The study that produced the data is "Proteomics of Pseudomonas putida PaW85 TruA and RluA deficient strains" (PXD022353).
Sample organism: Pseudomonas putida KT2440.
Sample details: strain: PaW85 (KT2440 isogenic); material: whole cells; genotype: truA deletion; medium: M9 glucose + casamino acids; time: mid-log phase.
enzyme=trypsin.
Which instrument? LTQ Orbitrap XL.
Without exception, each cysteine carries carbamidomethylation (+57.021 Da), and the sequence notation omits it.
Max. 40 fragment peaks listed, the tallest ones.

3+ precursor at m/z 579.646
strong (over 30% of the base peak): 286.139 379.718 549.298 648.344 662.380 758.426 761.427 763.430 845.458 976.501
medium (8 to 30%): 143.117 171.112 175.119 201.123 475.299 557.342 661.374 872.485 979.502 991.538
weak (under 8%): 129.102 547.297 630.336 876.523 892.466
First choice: RYLNTIMSPWATKR (confidence 99%)
PTMs: none; Molecular formula: C78H125N23O20S; Theoretical neutral mass: 1735.9192 Da; Share of listed intensity explained: 55%; Bond coverage: 8 of 13; Species: Pseudomonas putida; Measured neutral mass: 1735.916 Da
Peak labels: 175.119 y1, 475.299 y4, 661.374 y5, 758.426 y6, 379.718 y6 2+, 845.458 y7, 976.501 y8, 547.297 b4, 648.344 b5, 761.427 b6, 892.466 b7, 979.502 b8, 630.336 b5-H2O